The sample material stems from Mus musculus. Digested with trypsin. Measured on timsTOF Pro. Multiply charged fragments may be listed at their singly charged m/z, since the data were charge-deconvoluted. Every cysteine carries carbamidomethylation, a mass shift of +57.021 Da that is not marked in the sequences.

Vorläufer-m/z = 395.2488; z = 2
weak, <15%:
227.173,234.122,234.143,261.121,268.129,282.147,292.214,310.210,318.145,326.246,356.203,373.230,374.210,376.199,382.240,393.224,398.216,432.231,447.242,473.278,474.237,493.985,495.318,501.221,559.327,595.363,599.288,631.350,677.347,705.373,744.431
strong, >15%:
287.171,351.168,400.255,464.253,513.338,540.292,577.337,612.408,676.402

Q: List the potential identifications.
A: LVLLM(ox)GK (confidence 95%)

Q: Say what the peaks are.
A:
y5-CH4SO 513.338
y5 577.337
y3 351.168
y4 464.253
y6-CH4SO 612.408
y4-CH4SO 400.255
y3-CH4SO 287.171
y6 676.402
int. LLM(ox) 374.210
b3 326.246
int. VLLM(ox) 473.278
int. LM(ox)G 318.145

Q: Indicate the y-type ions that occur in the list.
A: y3, y4, y5 and y6.

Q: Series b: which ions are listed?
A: b3.

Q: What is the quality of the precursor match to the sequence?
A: Theoretical m/z 395.2488; mass error +0.1 ppm.

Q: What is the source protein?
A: Profilin-1 (Pfn1, P62962), residues 110 to 116.